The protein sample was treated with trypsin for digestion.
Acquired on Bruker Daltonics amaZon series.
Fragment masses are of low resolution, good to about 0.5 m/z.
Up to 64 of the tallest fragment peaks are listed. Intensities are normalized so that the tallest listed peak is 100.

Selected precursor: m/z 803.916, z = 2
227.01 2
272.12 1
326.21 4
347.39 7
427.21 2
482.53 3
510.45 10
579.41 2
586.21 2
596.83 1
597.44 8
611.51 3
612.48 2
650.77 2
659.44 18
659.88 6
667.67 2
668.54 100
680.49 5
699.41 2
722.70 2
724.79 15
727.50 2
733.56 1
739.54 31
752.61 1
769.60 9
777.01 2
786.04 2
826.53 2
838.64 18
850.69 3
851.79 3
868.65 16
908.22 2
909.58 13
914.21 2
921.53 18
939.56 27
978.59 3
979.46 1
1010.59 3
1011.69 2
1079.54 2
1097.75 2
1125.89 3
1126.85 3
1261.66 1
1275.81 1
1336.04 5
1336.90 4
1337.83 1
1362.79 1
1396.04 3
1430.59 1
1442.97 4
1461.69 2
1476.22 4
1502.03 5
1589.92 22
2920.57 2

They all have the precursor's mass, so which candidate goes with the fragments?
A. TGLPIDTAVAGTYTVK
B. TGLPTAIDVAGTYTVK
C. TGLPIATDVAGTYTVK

Option A. Count of matched b and y ions: 18 for A, 13 for B and 15 for C.

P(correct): 0.99
Assignments: 347.39 y3, 510.45 y4, 611.51 y5, 668.54 y6, 739.54 y7, 838.64 y8, 909.58 y9, 1010.59 y10, 1125.89 y11, 1336.04 y13, 724.79 y14++, 482.53 b5, 597.44 b6, 769.60 b8, 868.65 b9, 939.56 b10, 1097.75 b12, 659.44 y13-H2O++, 579.41 b6-H2O, 680.49 b7-H2O, 850.69 b9-H2O, 921.53 b10-H2O, 978.59 b11-H2O, 1442.97 b15-H2O, 979.46 b11-H2O iso1, 1336.90 y13 iso1